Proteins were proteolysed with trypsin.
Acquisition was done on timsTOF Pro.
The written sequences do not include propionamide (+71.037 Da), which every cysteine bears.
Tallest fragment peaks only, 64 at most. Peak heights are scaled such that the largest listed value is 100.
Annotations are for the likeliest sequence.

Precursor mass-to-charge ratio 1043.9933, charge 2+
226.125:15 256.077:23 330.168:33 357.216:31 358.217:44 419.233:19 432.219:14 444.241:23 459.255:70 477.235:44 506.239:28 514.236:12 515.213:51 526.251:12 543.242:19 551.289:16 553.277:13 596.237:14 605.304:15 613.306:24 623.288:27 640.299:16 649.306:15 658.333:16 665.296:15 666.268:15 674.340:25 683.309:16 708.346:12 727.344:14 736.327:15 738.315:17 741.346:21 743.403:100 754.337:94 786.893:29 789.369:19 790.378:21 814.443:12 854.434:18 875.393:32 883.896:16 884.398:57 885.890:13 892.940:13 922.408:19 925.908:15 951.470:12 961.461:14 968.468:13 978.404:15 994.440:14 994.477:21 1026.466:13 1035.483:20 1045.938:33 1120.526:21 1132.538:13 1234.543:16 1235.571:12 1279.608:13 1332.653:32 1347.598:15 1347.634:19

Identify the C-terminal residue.
Lysine, symbol K.

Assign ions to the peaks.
[(330.168, "b3"), (459.255, "y4"), (477.235, "b4"), (640.299, "b5"), (674.340, "y6"), (741.346, "b6"), (789.369, "y7"), (854.434, "b7"), (968.468, "b8"), (1035.483, "precursor-NH3++")]

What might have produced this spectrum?
SELFYTLNGSSVDSQPQSK (prob. 90%)

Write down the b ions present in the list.
b3, b4, b5, b6, b7 and b8.

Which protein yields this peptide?
Ubiquitin carboxyl-terminal hydrolase CYLD (CYLD, Q9NQC7), residues 352 to 370.

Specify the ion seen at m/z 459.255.
m/z 459.255 is due to y4, that is, the last 4 residues (PQSK), charge 1+.